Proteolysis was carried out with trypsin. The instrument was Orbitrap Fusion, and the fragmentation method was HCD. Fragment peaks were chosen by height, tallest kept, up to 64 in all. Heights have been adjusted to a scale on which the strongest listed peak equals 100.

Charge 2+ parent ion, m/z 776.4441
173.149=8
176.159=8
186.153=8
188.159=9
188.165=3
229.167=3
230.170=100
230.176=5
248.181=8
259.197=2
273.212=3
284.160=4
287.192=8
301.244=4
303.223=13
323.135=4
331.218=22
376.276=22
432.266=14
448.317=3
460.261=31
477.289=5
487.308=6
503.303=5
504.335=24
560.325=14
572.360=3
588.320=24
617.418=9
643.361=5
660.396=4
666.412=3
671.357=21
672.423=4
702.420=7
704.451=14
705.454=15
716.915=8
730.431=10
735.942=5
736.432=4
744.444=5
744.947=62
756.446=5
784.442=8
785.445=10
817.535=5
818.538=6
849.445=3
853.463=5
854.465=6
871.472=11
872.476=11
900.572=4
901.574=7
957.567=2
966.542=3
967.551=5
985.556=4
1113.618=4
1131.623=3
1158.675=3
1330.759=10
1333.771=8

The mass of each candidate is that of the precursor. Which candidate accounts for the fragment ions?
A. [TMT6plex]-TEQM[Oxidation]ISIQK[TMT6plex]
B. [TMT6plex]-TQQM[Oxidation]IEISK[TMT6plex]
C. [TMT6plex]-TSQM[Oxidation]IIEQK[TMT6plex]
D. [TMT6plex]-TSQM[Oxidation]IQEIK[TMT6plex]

Answer: A
The b and y ions that match come to 8 for A, 2 for B, 3 for C and 2 for D.

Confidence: 99%
Peak labels: cleaved tag = 230.170, a1+ = 303.223, b1+ = 331.218, y1+ = 376.276, a2+ = 432.266, b2+ = 460.261, y2-NH3+ = 487.308, y2+ = 504.335, a3+ = 560.325, b3+ = 588.320, y3+ = 617.418, b4-CH4SO+ = 671.357, y4+ = 704.451, parent-CH4SO++ = 744.444, b5-CH4SO+ = 784.442, y5+ = 817.535, b6-CH4SO+ = 871.472, b6-CH4SO+ isotope = 872.476, y6-CH4SO+ = 900.572